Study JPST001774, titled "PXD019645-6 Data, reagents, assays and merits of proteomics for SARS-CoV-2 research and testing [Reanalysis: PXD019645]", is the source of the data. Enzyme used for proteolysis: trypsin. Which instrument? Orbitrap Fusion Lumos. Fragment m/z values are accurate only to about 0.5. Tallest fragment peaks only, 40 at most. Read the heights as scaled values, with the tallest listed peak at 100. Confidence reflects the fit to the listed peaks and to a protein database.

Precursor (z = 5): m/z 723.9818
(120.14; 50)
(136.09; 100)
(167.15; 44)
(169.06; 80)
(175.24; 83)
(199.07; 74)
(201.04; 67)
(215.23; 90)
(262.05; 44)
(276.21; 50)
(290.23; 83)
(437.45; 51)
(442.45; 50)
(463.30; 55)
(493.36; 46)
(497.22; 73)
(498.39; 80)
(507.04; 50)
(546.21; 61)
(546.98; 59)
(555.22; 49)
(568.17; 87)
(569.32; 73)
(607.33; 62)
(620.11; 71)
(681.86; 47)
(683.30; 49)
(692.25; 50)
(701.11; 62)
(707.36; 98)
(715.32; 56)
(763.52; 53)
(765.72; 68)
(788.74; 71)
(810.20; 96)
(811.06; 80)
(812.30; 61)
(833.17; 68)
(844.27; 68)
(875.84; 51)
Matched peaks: [(175.24, "y1+"), (497.22, "y4+"), (568.17, "y5+"), (810.20, "y7+"), (290.23, "b2+"), (262.05, "a2+"), (120.14, "F immonium"), (136.09, "Y immonium")]
Candidate: C[Carbamidomethyl]EFQDAYVLLSEKKISSVQSIVPALEIANAHR [0.90]
Observed mass: 3614.873 Da
Residues the ladder does not order: C1-E2, F3-L25, E26-I27, N29-H31